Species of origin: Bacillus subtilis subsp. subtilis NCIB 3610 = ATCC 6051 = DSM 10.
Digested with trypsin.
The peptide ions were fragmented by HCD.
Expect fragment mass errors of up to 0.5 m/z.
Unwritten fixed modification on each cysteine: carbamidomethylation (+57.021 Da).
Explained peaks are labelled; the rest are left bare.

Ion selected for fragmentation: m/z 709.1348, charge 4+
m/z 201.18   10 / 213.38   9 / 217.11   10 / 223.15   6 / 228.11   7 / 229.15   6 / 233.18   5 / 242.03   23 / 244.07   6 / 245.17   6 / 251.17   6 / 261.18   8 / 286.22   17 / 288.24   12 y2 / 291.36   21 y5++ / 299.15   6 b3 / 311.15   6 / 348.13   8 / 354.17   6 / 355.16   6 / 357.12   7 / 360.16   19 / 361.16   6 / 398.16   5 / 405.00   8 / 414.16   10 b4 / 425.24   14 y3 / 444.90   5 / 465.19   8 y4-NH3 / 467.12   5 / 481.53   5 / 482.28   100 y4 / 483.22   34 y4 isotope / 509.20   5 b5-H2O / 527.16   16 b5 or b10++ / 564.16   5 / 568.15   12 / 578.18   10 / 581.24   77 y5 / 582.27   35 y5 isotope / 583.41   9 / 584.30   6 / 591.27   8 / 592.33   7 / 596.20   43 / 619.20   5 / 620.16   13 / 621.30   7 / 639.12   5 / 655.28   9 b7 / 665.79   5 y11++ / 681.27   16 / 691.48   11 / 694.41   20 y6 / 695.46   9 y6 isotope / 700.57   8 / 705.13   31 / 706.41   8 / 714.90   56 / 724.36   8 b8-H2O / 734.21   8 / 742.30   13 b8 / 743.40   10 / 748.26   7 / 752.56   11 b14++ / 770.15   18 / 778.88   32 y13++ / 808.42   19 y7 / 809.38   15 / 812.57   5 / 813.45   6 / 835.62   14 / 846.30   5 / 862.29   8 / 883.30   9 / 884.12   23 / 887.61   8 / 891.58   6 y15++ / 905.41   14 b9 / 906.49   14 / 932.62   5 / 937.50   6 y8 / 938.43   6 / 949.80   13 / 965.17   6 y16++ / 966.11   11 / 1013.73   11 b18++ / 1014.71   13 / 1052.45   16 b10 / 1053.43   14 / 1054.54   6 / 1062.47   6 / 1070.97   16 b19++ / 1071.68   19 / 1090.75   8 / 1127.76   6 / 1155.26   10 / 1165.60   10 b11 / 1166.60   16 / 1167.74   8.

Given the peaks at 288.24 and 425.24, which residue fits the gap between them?
The two peaks differ by 137.00; this matches histidine (H), residue mass 137.06.

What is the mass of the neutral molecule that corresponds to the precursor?
Take the m/z, subtract 1.00728, multiply what remains by 4, and you get 2832.510 Da.

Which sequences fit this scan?
KAVDLGASYFILKPFDMENLVGHIR (0.99)

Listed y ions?
y2, y3, y4, y5, y6, y7, y8, y11, y13, y15 and y16.

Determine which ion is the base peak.
The peak at m/z 482.28 belongs to y4, i.e. the last 4 residues (GHIR), charge 1+.